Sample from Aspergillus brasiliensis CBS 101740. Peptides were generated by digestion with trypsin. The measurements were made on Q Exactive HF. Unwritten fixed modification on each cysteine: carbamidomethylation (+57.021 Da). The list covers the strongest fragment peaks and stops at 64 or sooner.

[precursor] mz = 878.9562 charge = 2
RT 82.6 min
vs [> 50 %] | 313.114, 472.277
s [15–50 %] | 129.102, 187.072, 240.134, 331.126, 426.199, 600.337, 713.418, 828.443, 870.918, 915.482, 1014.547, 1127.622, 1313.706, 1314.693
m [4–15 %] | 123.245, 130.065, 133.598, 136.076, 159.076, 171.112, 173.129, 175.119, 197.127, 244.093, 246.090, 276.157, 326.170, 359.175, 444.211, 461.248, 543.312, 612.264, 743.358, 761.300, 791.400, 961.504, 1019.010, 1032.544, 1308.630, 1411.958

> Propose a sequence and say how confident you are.
DAGSIGELVSDLGAPVEK, 99%

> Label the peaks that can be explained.
y2 (276.16); y4 (472.28); y5 (543.31); y6 (600.34); y7 (713.42); y8 (828.44); y9 (915.48); y10 (1014.55); y11 (1127.62); y13 (1313.71); b2 (187.07); b3 (244.09); b4 (331.13); b5 (444.21); b8 (743.36); y1-H2O (129.10); b4-H2O (313.11); b5-H2O (426.20); b7-H2O (612.26); a2 (159.08); IG internal (171.11); PV internal (197.13); PVE internal (326.17)

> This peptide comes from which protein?
Uncharacterized protein (ASPBRDRAFT_42357, A0A1L9UM30), residues 404 to 421.

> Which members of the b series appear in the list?
b2, b3, b4, b5 and b8.

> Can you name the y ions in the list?
y2, y4, y5, y6, y7, y8, y9, y10, y11 and y13.

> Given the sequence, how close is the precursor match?
The calculated m/z equals 878.9518; accordingly, the error equals +5.0 ppm.